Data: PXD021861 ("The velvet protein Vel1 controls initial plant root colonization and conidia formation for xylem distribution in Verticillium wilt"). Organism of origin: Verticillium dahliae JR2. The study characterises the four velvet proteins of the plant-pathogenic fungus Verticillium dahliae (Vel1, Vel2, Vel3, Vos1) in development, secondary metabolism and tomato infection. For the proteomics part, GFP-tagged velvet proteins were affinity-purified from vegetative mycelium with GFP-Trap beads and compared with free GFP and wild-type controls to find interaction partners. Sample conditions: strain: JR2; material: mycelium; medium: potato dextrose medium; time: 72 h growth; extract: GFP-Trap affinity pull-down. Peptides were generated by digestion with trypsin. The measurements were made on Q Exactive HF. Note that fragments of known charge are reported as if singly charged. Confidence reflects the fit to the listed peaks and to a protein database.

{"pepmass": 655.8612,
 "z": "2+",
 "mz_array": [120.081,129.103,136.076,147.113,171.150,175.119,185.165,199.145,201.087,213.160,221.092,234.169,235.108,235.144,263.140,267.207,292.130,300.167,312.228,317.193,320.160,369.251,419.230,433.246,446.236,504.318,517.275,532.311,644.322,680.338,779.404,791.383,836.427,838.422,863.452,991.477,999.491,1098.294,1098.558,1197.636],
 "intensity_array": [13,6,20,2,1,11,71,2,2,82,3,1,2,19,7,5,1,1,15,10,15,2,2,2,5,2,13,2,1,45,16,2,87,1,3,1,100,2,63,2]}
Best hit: LVVYGVYAEAAR (prob. 99%)
PTMs: none
Bond coverage: 10 of 11
Protein match: Enoyl reductase (ER) domain-containing protein (BJF96_g212, A0A2J8F1L9)
Residues: 264-275
Neutral mass: 1309.708 Da
Peak annotations:
y_9: 999.491
y_8: 836.427
b_2: 213.160
a_2: 185.165
y_10: 1098.558
y_6: 680.338
immonium Y: 136.076
int(VY-CO): 235.144
y_7: 779.404
int(VYG): 320.160
b_3: 312.228
y_5: 517.275
y_1: 175.119
y_3: 317.193
int(VY): 263.140
y_4: 446.236
int(YG): 221.092
int(VVYG): 419.230
b_5: 532.311
y_11: 1197.636
int(VV): 199.145
int(YA): 235.108
int(AE): 201.087
a_5: 504.318
int(VV-CO): 171.150
y_3-NH3: 300.167